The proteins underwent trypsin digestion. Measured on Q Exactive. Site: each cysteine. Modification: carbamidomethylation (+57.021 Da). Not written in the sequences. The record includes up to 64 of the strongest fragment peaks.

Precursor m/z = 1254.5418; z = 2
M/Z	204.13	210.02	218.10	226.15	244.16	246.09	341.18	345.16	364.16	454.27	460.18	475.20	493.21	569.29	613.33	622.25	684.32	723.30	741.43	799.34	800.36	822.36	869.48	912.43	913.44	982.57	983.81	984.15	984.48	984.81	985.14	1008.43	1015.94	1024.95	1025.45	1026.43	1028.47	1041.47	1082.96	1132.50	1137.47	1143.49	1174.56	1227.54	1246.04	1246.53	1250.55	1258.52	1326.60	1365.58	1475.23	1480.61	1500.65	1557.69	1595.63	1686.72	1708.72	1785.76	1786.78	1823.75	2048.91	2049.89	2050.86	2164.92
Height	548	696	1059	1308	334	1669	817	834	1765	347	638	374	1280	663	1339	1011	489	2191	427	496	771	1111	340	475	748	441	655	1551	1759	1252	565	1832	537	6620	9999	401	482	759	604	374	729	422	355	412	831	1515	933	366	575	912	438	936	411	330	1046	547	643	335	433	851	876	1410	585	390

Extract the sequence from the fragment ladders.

The precursor m/z of 1254.5418 at charge 2+ translates to a neutral mass of 2507.069 Da.

y ions, from the C-terminus, starting at water plus a proton (19.018):
y2 204.13: +185.11 = tentatively G + K, order unknown
y3 364.16: +160.03 = C(+57.02)
y4 493.21: +129.05 = E
y5 622.25: +129.04 = E
y6 723.30: +101.05 = T
y7 822.36: +99.06 = V
y? 1008.43: +186.07 = tentatively W, or A + D, or E + G, order unknown
y? 1137.47: +129.04 = E
y? 1250.55: +113.08 = L/I
y? 1365.58: +115.03 = D
y? 1480.61: +115.03 = D
y? 1595.63: +115.02 = D
y? 1708.72: +113.09 = L/I
y? 1823.75: +115.03 = D
From the end of the y ladder to the whole peptide (MH+): 684.33 = a gap of unknown composition

b series, read from the N-terminus, starting from a proton (1.007):
b2 246.09: +245.08 = tentatively M + N, order unknown
b3 345.16: +99.07 = V
b4 460.18: +115.02 = D
b? 800.36: +340.18 = a gap of unknown composition
b? 913.44: +113.08 = L/I
b? 1028.47: +115.03 = D
b? 1143.49: +115.02 = D
b? 1258.52: +115.03 = D
b? 1500.65: +242.13 = tentatively E + L/I, or K + N, order unknown
b? 1686.72: +186.07 = tentatively W, or A + D, or E + G, order unknown

b 460.18 plus y 1823.75 differs from the neutral mass plus two protons by 225.15 = tentatively K + P, order unknown

From these steps alone: {245.08}VD{225.15}DLDDDLE{186.07}VTEEC{185.11}. Mass does not tell L from I, so L stands for either.

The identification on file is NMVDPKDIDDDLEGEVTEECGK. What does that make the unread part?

- NM: calculated 245.083, observed 245.08
- PK: calculated 225.148, observed 225.15
- GE: calculated 186.064, observed 186.07
- GK: calculated 185.116, observed 185.11
Whole peptide: calculated 2507.068 Da, measured 2507.069.

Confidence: very strong
Explained peaks: y18++ isotope at 1025.45 | y18++ at 1024.95 | y6+ at 723.30 | y9+ at 1008.43 | y3+ at 364.16 | b2+ at 246.09 | precursor-NH3++ isotope at 1246.53 | internal PK at 226.15 | y4+ at 493.21 | y7+ at 822.36 | a2+ at 218.10 | y14+ at 1595.63 | y5+ at 622.25 | y13+ at 1480.61 | y11+ at 1250.55 | y12+ at 1365.58 | y16+ at 1823.75 | b3+ at 345.16 | precursor-NH3++ at 1246.04 | internal DPK at 341.18 | b7+ at 800.36 | b8+ at 913.44 | y10+ at 1137.47 | internal PKDID at 569.29 | y15+ at 1708.72 | b4+ at 460.18 | y2+ at 204.13 | b15+ at 1686.72 | y18-H2O++ at 1015.94 | internal PKDIDD at 684.32 | b9+ at 1028.47 | b10+ at 1143.49 | b13+ at 1500.65 | y4-H2O+ at 475.20 | b11+ at 1258.52 | internal PKDI at 454.27